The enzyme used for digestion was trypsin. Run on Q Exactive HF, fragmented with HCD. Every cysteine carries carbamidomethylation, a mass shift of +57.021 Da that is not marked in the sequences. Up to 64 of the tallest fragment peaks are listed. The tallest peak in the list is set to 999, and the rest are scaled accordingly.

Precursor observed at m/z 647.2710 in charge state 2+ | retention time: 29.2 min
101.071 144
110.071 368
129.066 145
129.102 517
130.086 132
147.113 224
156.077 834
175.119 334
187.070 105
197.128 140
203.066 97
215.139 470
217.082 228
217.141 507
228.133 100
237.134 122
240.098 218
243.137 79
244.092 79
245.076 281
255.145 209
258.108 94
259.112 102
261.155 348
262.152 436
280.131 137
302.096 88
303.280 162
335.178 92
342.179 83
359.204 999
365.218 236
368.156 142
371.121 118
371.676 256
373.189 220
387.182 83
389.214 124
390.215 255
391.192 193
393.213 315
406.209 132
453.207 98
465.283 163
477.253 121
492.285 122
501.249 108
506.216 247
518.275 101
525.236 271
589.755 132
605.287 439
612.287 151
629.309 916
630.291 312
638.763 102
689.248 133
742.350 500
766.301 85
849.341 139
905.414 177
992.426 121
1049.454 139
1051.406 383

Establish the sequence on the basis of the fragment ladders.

The neutral mass of the precursor (m/z 647.2710, 2+) is 1292.527 Da.

The y series goes from the C-terminus, and its starting value is water plus a proton (19.018):
y1 175.119: +156.101 = R
y2 262.152: +87.033 = S
y3 391.192: +129.040 = E
y4 506.216: +115.024 = D
y5 605.287: +99.071 = V
y6 742.350: +137.063 = H
y7 905.414: +163.064 = Y
y9 1049.454: +144.040 = perhaps G + S (order unknown)
Spacing between the final y ion and MH+: 244.08 = perhaps D + E, or M(+15.99) + P (order unknown)

The b-ion series, read from the N-terminus, with a start of 1.007 (one proton):
b2 245.076: +244.069 = perhaps D + E, or M(+15.99) + P (order unknown)
b3 302.096: +57.020 = G
b? 689.248: +387.152 = an unresolved gap

b 302.096 plus y 905.414 differs from the neutral mass plus two protons by 87.03 = S

That gives [244.069]GSYHVDESR; these steps do not settle the rest.

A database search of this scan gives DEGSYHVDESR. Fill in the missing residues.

244.069 Da is DE, whose residues add up to 244.070.
Calculated mass 1292.527 Da; observed 1292.527 Da.

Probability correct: 99%
Peak labels: 110.071 = immonium H | 175.119 = y(1) | 217.082 = a(2) | 245.076 = b(2) | 262.152 = y(2) | 302.096 = b(3) | 371.121 = b(4)-H2O | 371.676 = y(6)^2 | 373.189 = y(3)-H2O | 391.192 = y(3) | 453.207 = y(7)^2 | 506.216 = y(4) | 525.236 = y(9)^2 | 589.755 = y(10)^2 | 605.287 = y(5) | 638.763 = precursor-NH3^2 | 689.248 = b(6) | 742.350 = y(6) | 905.414 = y(7) | 992.426 = y(8) | 1049.454 = y(9)